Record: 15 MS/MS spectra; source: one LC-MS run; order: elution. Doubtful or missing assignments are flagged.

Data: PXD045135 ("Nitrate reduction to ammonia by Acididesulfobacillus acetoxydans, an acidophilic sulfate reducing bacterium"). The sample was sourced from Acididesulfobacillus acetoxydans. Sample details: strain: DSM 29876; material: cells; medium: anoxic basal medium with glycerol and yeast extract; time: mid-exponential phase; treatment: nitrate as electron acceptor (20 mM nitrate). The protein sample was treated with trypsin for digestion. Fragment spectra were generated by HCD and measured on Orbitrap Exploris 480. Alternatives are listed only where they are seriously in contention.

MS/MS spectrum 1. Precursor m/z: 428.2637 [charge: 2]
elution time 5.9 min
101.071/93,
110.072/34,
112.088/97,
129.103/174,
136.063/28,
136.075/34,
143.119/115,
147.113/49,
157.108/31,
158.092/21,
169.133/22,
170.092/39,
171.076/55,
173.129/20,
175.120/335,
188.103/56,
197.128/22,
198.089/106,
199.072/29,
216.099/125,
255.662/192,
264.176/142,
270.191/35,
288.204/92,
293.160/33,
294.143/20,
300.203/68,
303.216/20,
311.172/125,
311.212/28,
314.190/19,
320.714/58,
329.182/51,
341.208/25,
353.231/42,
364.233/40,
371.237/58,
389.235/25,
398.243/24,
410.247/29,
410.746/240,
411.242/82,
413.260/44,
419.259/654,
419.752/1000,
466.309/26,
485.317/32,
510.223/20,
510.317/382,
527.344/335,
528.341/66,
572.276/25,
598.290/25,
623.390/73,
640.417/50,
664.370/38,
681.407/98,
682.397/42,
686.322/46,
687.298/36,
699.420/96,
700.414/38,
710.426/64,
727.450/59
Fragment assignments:
| m/z | ion |
|---|---|
| 175.120 | y1 |
| 527.344 | y4 |
| 264.176 | y4^2 |
| 640.417 | y5 |
| 320.714 | y5^2 |
| 727.450 | y6 |
| 364.233 | y6^2 |
| 216.099 | b2 |
| 329.182 | b3 |
| 681.407 | b6 |
| 341.208 | b6^2 |
| 157.108 | y1-H2O |
| 158.092 | y1-NH3 |
| 314.190 | y2-NH3 |
| 413.260 | y3-NH3 |
| 510.317 | y4-NH3 |
| 255.662 | y4-NH3^2 |
| 623.390 | y5-NH3 |
| 710.426 | y6-NH3 |
| 198.089 | b2-H2O |
| 199.072 | b2-NH3 |
| 311.172 | b3-H2O |
| 664.370 | b6-NH3 |
| 101.071 | a1 |
| 188.103 | a2 |
| 419.259 | parent-H2O^2 |
| 419.752 | parent-NH3^2 |
| 169.133 | internal-PV-CO |
| 197.128 | internal-PV |
| 353.231 | internal-PVR |
| 112.088 | R-NH3 immonium |
Best candidate: QSLPVRR
Reliability: 0.45
Measured neutral mass: 854.513 Da

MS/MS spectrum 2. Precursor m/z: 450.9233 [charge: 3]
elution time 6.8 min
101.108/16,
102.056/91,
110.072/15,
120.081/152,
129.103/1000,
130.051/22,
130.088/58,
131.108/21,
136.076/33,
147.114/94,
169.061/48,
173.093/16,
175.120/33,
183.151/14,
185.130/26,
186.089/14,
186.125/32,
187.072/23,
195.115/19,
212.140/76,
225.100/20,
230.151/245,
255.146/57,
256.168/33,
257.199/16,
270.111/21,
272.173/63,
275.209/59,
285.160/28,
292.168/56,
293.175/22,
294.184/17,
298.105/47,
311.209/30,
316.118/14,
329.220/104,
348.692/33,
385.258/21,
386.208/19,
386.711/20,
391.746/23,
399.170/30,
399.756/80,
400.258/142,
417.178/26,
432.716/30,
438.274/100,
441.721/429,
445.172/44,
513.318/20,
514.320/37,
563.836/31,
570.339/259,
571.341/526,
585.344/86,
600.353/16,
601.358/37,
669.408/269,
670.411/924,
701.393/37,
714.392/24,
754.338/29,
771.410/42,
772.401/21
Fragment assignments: none made
Best candidate: unidentified
Measured neutral mass: 1349.748 Da
Several fragments fit a peptide of similar m/z: TKVGQIPR (2+, m/z 449.78): y1 175.120, b2 230.151, y2 272.173, b3 329.220, y3 385.258, y4 513.318, y5 570.339, y6 669.408

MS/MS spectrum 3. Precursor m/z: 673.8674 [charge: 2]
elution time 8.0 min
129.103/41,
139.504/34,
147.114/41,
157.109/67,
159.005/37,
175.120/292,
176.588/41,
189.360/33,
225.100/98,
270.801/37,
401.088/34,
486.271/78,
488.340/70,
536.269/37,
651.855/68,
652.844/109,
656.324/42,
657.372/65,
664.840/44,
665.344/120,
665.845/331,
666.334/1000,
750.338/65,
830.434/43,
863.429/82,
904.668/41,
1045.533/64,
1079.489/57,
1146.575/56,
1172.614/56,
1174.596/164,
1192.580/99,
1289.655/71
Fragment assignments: none made
Best candidate: unassigned
Measured neutral mass: 1345.720 Da
Several fragments fit a peptide of similar m/z: RLSELSSGTNER (2+, m/z 674.85): y1 175.120, b4 486.271, y7 750.338, b8 830.434, b10 1045.533, y10 1079.489, y11 1192.580

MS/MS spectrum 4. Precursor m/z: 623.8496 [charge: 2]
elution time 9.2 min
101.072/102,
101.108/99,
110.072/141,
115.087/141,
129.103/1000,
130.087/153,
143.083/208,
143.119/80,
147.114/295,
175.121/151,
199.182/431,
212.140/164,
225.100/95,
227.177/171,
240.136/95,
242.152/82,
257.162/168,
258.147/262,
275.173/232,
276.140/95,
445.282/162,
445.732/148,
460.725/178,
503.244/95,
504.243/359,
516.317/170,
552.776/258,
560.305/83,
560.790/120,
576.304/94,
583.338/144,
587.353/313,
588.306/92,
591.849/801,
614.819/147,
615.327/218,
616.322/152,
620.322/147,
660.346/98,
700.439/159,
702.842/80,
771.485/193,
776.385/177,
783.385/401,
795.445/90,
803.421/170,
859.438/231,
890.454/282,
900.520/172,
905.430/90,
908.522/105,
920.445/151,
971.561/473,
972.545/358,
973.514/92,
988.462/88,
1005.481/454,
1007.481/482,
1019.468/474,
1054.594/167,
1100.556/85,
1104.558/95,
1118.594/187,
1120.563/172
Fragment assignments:
| m/z | ion |
|---|---|
| 147.114 | y1 |
| 275.173 | y2 |
| 445.282 | y4 |
| 516.317 | y5 |
| 587.353 | y6 |
| 700.439 | y7 |
| 771.485 | y8 |
| 900.520 | y9 |
| 971.561 | y10 |
| 1118.594 | y11 |
| 276.140 | b2 |
| 660.346 | b6 |
| 859.438 | b9 |
| 129.103 | y1-H2O |
| 130.087 | y1-NH3 |
| 257.162 | y2-H2O |
| 258.147 | y2-NH3 |
| 1054.594 | y11-CH4SO |
| 212.140 | b2-CH4SO |
| 795.445 | b9-CH4SO |
| 908.522 | b10-CH4SO |
| 101.108 | a1 |
| 591.849 | parent-CH4SO^2 |
| 242.152 | internal-AGI |
| 101.072 | Q immonium |
Best candidate: KM[Oxidation]AEAIAAGIQK
Reliability: 0.99
Mods: oxidation on M2
Precursor error: +7.6 ppm
Explained intensity: 45%
Measured neutral mass: 1245.685 Da
Likely co-fragmented peptide: KLSHYNVMTR (2+, m/z 624.83): y1 175.121, y5 620.322, y6 783.385, y7 920.445, y8 1007.481, y9 1120.563

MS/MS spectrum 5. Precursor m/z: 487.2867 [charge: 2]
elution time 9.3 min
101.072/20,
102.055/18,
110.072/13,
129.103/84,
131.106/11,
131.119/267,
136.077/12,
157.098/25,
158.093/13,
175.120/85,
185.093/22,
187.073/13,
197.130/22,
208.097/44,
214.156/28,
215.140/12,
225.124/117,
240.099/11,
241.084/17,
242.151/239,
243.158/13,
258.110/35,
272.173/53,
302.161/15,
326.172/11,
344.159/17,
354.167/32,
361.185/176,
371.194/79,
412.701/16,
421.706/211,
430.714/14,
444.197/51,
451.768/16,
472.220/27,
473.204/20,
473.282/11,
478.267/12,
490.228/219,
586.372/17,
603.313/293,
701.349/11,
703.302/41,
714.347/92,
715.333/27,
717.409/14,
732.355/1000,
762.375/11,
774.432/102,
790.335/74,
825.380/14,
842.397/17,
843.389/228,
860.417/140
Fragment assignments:
| m/z | ion |
|---|---|
| 175.120 | y1 |
| 473.282 | y4 |
| 586.372 | y5 |
| 717.409 | y6 |
| 774.432 | y7 |
| 451.768 | y8^2 |
| 158.093 | y1-NH3 |
| 101.072 | Q immonium |
Best candidate: AKGMLAQVR
Reliability: 0.90
Mods: none
Precursor error: +5.1 ppm
Explained intensity: 7%
Measured neutral mass: 972.559 Da
Likely co-fragmented peptide: LQEIEGER (2+, m/z 487.26): b2 242.151, y3 361.185, b3 371.194, y4 490.228, y5 603.313, y6 732.355, y7 860.417

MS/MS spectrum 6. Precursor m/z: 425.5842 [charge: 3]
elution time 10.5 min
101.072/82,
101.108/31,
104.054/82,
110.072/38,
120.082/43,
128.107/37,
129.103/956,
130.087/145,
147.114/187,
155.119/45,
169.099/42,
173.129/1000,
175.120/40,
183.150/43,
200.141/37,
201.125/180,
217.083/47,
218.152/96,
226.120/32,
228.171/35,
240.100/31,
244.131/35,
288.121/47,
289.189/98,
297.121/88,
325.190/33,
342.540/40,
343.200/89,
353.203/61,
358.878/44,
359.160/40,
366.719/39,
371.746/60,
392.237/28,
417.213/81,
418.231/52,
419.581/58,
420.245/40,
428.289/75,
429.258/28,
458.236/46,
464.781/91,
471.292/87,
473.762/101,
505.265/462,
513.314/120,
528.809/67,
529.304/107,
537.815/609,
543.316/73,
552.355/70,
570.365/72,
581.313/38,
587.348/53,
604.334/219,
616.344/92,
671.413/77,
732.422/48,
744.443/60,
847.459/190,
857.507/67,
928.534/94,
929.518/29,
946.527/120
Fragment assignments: none made
Best candidate: no peptide assigned
Measured neutral mass: 1273.731 Da

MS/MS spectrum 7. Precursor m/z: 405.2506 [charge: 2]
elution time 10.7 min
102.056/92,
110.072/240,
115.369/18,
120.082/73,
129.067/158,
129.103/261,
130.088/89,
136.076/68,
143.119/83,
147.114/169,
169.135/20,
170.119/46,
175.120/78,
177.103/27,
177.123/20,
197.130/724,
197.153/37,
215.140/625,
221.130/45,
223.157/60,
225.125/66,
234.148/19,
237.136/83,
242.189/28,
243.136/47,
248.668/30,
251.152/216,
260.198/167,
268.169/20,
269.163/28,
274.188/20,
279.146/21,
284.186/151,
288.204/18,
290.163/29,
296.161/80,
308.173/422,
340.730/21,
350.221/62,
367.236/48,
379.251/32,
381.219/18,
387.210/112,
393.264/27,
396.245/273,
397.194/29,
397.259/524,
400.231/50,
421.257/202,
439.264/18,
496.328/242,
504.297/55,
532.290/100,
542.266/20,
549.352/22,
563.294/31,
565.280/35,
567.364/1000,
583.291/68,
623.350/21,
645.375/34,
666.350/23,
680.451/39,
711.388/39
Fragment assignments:
| m/z | ion |
|---|---|
| 147.114 | y1 |
| 260.198 | y2 |
| 397.259 | y3 |
| 496.328 | y4 |
| 248.668 | y4^2 |
| 567.364 | y5 |
| 284.186 | y5^2 |
| 680.451 | y6 |
| 340.730 | y6^2 |
| 243.136 | b2 |
| 129.103 | y1-H2O |
| 130.088 | y1-NH3 |
| 242.189 | y2-H2O |
| 225.125 | b2-H2O |
| 296.161 | b3-H2O |
| 532.290 | b5-H2O |
| 645.375 | b6-H2O |
| 102.056 | a1 |
| 215.140 | a2 |
| 396.245 | parent-H2O^2 |
| 223.157 | internal-HL-CO |
| 237.136 | internal-VH |
| 251.152 | internal-HL |
| 308.173 | internal-AVH |
| 350.221 | internal-VHL |
| 421.257 | internal-IAVH |
| 110.072 | H immonium |
Best candidate: EIAVHLK
Reliability: 0.95
Mods: none
Precursor error: +7.4 ppm
Explained intensity: 71%
Measured neutral mass: 808.487 Da

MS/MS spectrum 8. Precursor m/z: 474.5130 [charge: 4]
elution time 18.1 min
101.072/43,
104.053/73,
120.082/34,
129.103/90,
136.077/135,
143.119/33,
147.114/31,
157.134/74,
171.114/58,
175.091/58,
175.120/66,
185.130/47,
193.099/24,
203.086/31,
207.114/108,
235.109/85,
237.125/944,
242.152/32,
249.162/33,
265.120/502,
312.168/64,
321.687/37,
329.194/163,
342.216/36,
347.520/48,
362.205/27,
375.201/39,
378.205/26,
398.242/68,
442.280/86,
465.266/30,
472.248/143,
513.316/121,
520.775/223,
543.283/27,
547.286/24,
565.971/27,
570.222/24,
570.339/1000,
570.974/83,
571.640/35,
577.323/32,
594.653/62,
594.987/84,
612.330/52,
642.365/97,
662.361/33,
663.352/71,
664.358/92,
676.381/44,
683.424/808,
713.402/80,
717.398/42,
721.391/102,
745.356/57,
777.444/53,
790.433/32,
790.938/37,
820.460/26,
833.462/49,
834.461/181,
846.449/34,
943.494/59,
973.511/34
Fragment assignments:
| m/z | ion |
|---|---|
| 175.120 | y1 |
| 375.201 | y3 |
| 973.511 | y8 |
| 612.330 | y10^2 |
| 676.381 | y11^2 |
| 790.433 | y13^2 |
| 570.974 | y14^3 |
| 594.653 | y15^3 |
| 185.130 | b2 |
| 717.398 | y12-NH3^2 |
| 157.134 | a2 |
| 104.053 | M immonium |
| 594.987 | y15^3 isotope |
| 790.938 | y13^2 isotope |
Best candidate: LAMEVKHILENNKAER
Reliability: 0.90
Mods: none
Precursor error: +7.1 ppm
Explained intensity: 11%
Measured neutral mass: 1894.023 Da
Likely co-fragmented peptide: TYIGALPGR (2+, m/z 474.27): b2 265.120, y3 329.194, b3 378.205, y4 442.280, y5 513.316, y6 570.339, y7 683.424

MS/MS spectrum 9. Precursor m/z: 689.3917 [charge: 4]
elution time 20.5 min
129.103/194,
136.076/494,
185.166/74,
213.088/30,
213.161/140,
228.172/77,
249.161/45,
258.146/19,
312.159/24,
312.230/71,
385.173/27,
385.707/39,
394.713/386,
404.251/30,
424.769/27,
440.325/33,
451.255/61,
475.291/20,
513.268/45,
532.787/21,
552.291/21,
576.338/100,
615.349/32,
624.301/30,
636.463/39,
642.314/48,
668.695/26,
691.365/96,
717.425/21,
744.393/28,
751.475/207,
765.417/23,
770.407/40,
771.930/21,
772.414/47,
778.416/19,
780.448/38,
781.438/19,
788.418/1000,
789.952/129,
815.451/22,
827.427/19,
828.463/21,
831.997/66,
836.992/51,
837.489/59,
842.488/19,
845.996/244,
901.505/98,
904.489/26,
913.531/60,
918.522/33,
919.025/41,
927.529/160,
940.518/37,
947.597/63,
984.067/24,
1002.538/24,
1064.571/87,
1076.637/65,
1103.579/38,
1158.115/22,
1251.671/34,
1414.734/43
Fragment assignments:
| m/z | ion |
|---|---|
| 404.251 | y3 |
| 475.291 | y4 |
| 576.338 | y5 |
| 691.365 | y6 |
| 788.418 | y7 |
| 394.713 | y7^2 |
| 901.505 | y8 |
| 451.255 | y8^2 |
| 1064.571 | y9 |
| 532.787 | y9^2 |
| 1002.538 | y18^2 |
| 668.695 | y18^3 |
| 1158.115 | y21^2 |
| 772.414 | y21^3 |
| 213.161 | b2 |
| 312.230 | b3 |
| 440.325 | b4 |
| 751.475 | b7 |
| 424.769 | b8^2 |
| 947.597 | b9 |
| 1076.637 | b10 |
| 717.425 | b13^2 |
| 845.996 | b16^2 |
| 927.529 | b17^2 |
| 984.067 | b18^2 |
| 129.103 | y1-H2O |
| 258.146 | y2-H2O |
| 770.407 | y7-H2O |
| 385.707 | y7-H2O^2 |
| 780.448 | b15-H2O^2 |
| 836.992 | b16-H2O^2 |
| 837.489 | b16-NH3^2 |
| 918.522 | b17-H2O^2 |
| 185.166 | a2 |
| 213.088 | internal-DP |
| 228.172 | internal-VK |
| 312.159 | internal-PVD |
| 385.173 | internal-PDTA |
| 513.268 | internal-PDTAK |
| 642.314 | internal-PDTAKE |
| 136.076 | Y immonium |
| 919.025 | b17-H2O^2 isotope |
Best candidate: VLVKPVDPVEKTQSGIYLPDTAKEK
Reliability: 0.99
Mods: none
Precursor error: +5.9 ppm
Explained intensity: 85%
Measured neutral mass: 2753.538 Da

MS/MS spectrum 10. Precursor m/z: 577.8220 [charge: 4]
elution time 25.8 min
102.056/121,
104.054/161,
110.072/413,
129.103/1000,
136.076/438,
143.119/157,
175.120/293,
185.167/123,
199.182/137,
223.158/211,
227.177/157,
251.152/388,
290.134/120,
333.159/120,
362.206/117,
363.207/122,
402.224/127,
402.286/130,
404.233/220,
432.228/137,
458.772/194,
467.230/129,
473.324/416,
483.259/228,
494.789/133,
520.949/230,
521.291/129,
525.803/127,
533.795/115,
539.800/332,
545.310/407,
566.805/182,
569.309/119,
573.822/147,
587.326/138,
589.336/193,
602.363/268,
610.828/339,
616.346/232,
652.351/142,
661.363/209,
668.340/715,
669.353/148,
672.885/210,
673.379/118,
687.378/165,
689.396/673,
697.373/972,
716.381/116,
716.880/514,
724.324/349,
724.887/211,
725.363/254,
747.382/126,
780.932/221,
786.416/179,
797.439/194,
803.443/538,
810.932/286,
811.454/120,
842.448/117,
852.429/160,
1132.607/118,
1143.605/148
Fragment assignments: none made
Best candidate: no peptide assigned
Measured neutral mass: 2307.259 Da

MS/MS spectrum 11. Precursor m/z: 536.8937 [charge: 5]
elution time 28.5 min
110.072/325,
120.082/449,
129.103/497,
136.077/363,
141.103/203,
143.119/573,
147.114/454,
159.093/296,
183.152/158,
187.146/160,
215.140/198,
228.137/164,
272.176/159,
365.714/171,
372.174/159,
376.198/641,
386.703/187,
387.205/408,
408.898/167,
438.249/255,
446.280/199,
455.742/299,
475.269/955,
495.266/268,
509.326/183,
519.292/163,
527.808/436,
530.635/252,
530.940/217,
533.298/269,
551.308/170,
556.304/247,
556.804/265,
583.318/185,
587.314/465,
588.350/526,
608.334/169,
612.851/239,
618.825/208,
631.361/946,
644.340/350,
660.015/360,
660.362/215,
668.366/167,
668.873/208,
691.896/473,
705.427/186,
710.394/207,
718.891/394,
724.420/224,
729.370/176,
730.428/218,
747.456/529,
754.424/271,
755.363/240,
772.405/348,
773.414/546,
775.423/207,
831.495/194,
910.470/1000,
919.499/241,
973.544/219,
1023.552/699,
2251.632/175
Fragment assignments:
| m/z | ion |
|---|---|
| 147.114 | y1 |
| 446.280 | y3 |
| 631.361 | y5 |
| 730.428 | y6 |
| 365.714 | y6^2 |
| 668.366 | b12^2 |
| 718.891 | b13^2 |
| 129.103 | y1-H2O |
| 910.470 | b17-NH3^2 |
| 143.119 | a2 |
| 533.298 | parent-H2O^5 |
| 110.072 | H immonium |
| 120.082 | F immonium |
| 159.093 | W immonium |
| 668.873 | b12^2 isotope |
Best candidate: GIFHKDKLPNGQTLTDANVGQWIK
Reliability: 0.90
Mods: none
Precursor error: +7.0 ppm
Explained intensity: 30%
Measured neutral mass: 2679.432 Da

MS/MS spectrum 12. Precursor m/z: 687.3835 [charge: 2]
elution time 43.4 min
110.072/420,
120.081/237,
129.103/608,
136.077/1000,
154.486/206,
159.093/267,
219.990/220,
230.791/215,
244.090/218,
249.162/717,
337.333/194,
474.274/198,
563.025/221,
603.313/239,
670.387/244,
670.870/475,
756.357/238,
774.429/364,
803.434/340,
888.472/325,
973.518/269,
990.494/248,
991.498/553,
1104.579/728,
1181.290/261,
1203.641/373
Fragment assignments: none made
Best candidate: unknown
Measured neutral mass: 1372.752 Da

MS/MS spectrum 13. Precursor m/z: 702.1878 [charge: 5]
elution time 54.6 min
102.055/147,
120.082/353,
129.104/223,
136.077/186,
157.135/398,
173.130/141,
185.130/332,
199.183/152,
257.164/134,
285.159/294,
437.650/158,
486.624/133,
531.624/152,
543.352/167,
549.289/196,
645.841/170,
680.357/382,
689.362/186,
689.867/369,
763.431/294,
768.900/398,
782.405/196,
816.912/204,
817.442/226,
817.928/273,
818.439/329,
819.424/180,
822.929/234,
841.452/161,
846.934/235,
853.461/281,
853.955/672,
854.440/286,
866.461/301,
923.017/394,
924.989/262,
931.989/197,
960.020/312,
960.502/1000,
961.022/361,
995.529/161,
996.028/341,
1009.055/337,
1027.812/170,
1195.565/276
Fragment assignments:
| m/z | ion |
|---|---|
| 543.352 | y5 |
| 763.431 | y7 |
| 866.461 | y15^2 |
| 923.017 | y16^2 |
| 1009.055 | y18^2 |
| 819.424 | b7 |
| 645.841 | b12^2 |
| 689.362 | b13^2 |
| 129.104 | y1-H2O |
| 680.357 | b13-H2O^2 |
| 822.929 | b16-H2O^2 |
| 102.055 | E immonium |
| 136.077 | Y immonium |
Best candidate: VHKPEEVVSLGDSITALVLRVENEEGYPVLSK
Reliability: 0.90
Mods: none
Precursor error: +10.2 ppm
Explained intensity: 26%
Measured neutral mass: 3505.903 Da

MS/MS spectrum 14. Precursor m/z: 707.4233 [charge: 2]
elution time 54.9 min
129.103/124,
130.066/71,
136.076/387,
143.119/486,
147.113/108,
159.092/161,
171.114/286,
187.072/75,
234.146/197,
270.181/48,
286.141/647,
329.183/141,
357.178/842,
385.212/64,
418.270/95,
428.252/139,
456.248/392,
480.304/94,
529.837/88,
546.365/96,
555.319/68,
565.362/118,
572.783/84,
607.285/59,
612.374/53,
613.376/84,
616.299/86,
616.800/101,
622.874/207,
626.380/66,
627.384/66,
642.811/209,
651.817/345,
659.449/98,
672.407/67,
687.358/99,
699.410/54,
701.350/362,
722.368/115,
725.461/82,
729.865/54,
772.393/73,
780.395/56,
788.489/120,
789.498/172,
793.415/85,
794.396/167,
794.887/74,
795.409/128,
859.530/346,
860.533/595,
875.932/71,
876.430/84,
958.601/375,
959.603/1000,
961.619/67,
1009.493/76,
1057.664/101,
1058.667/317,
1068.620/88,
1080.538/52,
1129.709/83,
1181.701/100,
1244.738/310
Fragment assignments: none made
Best candidate: unassigned
Measured neutral mass: 1412.832 Da

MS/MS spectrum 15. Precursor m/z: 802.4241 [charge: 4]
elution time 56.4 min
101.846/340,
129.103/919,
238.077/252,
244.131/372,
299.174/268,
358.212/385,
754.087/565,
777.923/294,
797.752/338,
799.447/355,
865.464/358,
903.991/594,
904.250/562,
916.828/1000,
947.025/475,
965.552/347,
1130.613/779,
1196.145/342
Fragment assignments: none made
Best candidate: no reliable match
Measured neutral mass: 3205.667 Da